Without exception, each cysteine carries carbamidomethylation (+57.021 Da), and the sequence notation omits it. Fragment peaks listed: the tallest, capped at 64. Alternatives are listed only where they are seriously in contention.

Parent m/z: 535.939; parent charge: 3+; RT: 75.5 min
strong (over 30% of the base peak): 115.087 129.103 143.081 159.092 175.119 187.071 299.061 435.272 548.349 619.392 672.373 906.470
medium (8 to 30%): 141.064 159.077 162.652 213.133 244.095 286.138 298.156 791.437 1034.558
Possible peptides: {"AANEWKDGDALFLR": "99%"}
Mods: none
Elemental formula: C72H108N20O22
Calculated mass: 1604.7947 Da
Bonds covered: 8 of 13
Observed mass: 1604.795 Da
Ion assignments: a2 = 115.087, b2 = 143.081, int DA-CO = 159.077, immonium W = 159.092, y1 = 175.119, int DA = 187.071, y3 = 435.272, y4 = 548.349, y5 = 619.392, y7 = 791.437, y8 = 906.470, y9 = 1034.558

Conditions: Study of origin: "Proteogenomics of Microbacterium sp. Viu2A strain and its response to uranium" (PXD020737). Species sampled: Microbacterium sp. Sample details: strain: Viu2A. Cleavage enzyme: trypsin. Acquired on Q Exactive HF.